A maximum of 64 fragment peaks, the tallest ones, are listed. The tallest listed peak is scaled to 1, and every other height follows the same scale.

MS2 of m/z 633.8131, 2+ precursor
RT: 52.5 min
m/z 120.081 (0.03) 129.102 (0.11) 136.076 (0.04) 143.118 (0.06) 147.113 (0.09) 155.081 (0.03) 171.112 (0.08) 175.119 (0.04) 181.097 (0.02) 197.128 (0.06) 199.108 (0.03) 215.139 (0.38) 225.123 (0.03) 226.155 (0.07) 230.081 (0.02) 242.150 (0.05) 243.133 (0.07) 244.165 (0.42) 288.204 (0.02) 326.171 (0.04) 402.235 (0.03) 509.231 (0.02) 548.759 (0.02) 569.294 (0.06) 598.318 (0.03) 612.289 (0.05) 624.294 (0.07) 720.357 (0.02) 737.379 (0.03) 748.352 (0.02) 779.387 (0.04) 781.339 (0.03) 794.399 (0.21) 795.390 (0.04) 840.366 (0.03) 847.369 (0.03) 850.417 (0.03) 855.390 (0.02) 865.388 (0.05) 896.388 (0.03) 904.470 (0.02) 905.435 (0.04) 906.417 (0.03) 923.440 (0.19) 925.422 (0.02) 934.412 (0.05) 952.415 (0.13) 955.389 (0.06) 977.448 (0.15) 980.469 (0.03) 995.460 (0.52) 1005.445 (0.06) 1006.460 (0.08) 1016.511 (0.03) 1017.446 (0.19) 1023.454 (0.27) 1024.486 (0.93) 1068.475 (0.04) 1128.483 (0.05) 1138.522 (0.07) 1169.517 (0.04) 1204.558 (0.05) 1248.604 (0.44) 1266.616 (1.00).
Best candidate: EITEGIAESAPK with a sodium ion in place of a proton (+21.982 Da) (unlocalised) [highly likely, 90%]
Peaks accounted for: {"129.102": "y1-H2O", "143.118": "int(GI-CO)", "147.113": "y1", "171.112": "int(GI)", "215.139": "a2", "225.123": "b2-H2O", "226.155": "y2-H2O", "242.150": "int(GIA)", "243.133": "b2", "244.165": "y2", "326.171": "b3-H2O", "402.235": "y4", "569.294": "y11 2+", "624.294": "y6", "720.357": "y7-NH3", "737.379": "y7", "794.399": "y8", "865.388": "b8", "905.435": "y9-H2O", "906.417": "y9-NH3", "923.440": "y9", "934.412": "b9-H2O", "952.415": "b9", "995.460": "a10", "1005.445": "b10-H2O", "1023.454": "b10", "1024.486": "y10", "1266.616": "p"}

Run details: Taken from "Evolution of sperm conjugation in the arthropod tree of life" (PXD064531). Sample conditions: organism: Cuerna striata; material: spermatostyles (pooled from several males); extract: SDS-PAGE gel slice, in-gel tryptic digest; fraction: gel slice 3. Enzyme used for proteolysis: trypsin. Measured on Orbitrap Fusion Lumos.